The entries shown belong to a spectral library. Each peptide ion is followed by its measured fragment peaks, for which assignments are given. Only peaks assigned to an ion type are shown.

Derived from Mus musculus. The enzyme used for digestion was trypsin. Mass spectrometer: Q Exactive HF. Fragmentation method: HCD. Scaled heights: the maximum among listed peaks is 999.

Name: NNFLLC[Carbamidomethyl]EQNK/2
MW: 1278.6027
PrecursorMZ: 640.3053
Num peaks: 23
120.081 999 immonium F
129.102 814 y1-H2O
130.086 298 y1-NH3
133.043 73 immonium C(cam)
147.112 405 y1
201.098 79 a2
212.065 411 b2-NH3
229.093 970 b2
244.129 46 y2-NH3
261.154 289 y2
359.133 237 b3-NH3
371.200 53 y3-H2O
372.185 173 y3-NH3
376.159 700 b3
389.214 89 y3
418.135 188 internal-C[Carbamidomethyl]EQ
500.245 61 y4-H2O
518.254 144 y4
678.283 487 y5
791.367 574 y6
887.425 58 y7-NH3
904.451 340 y7
1051.515 147 y8
Conf.: firm